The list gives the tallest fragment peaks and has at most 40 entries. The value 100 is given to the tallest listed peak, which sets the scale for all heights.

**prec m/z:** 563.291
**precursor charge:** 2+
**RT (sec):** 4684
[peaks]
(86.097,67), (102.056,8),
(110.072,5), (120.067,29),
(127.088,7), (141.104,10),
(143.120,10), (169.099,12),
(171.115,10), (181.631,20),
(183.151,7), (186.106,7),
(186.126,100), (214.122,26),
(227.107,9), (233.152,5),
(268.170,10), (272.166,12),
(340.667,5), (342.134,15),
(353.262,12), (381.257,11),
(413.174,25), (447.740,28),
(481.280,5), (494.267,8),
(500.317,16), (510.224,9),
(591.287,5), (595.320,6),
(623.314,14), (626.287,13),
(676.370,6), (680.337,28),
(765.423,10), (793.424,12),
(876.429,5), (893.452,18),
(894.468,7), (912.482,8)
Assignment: NVPEDAPLGLT
Assignment confidence: 0.70
Fragment annotation: Imm-L/I at 86.097; y1-H2O at 102.056; y1 at 120.067; AP-CO internal at 141.104; LG-CO internal at 143.120; AP internal at 169.099; LG internal at 171.115; a2 at 186.126; b2 at 214.122; PE internal at 227.107; y2 at 233.152; PLG internal at 268.170; y3-H2O at 272.166; PED internal at 342.134; PLGL internal at 381.257; PEDA internal at 413.174; y5 at 500.317; PEDAP internal at 510.224; PEDAPL internal at 623.314; b6 at 626.287; b9-NH3 at 876.429; b9 at 893.452; y9-H2O at 894.468; y9 at 912.482

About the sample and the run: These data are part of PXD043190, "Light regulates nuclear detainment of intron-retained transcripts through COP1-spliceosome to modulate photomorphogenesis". Species sampled: Arabidopsis thaliana. Recorded for this sample: genotype: DCS2 overexpression (YFP tag); treatment: immunoprecipitation bait DCS2 (YFP tag). The enzyme used for digestion was trypsin. Mass spectrometer Orbitrap Fusion, fragmentation HCD.